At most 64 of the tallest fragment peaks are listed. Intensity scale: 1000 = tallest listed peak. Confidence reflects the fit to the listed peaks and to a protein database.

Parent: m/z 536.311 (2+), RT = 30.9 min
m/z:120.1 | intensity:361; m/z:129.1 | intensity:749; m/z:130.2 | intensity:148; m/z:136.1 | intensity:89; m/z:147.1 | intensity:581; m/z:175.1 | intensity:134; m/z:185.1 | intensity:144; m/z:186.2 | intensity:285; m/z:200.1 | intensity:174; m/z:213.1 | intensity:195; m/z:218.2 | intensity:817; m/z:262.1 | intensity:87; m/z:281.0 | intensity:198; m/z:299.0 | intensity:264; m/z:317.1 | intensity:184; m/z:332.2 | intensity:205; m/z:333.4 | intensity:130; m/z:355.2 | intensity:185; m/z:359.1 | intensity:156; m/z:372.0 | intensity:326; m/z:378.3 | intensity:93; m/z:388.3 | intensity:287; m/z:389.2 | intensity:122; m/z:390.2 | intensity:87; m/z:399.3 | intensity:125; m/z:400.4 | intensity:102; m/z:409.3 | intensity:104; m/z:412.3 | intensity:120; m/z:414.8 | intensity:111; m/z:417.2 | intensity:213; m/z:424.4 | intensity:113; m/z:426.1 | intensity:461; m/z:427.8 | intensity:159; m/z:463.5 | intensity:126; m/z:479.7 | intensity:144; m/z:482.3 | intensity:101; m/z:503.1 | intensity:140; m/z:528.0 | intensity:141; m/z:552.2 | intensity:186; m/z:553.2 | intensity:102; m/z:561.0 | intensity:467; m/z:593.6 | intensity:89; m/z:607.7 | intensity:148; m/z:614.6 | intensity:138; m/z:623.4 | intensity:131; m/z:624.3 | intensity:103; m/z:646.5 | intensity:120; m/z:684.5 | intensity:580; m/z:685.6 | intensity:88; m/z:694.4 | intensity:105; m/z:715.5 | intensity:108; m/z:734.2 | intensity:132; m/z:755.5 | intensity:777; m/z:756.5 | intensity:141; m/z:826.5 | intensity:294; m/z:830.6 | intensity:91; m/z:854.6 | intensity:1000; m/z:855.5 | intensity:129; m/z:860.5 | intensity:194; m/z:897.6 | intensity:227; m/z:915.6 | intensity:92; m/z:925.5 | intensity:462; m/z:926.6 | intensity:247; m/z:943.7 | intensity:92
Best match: RLEGLDAVAK
Est. probability: 99%
Mods: none | Explained intensity: 45% | Cleavages seen: 6 of 9 | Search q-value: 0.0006 | Protein match: Hopanoid biosynthesis-associated RND transporter HpnN (BK022_15480, A0A1S1P2Q0) | Taxon: Methylorubrum extorquens | Observed mass: 1070.607 Da | Stretches of unproven order: L2-E3, G4-D6
Assignments: 854.6: b8 | 218.2: y2 | 755.5: b7 | 129.1: a1 | 147.1: y1 | 684.5: b6 | 925.5: b9 | 826.5: a8 | 388.3: y4 | 926.6: b9 13C | 200.1: y2-H2O | 756.5: b7 13C | 855.5: b8 13C | 399.3: b3 | 915.6: y9 | 685.6: b6 13C

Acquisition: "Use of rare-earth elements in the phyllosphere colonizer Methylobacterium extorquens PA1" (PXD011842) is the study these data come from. In terms of species, the sample is from Methylorubrum extorquens PA1. Conditions of this sample: strain: PA1; material: bacterial cells. Digestion protease: trypsin. Note that the data were acquired on Orbitrap Fusion with HCD fragmentation. Fragment tolerance: 0.5 m/z.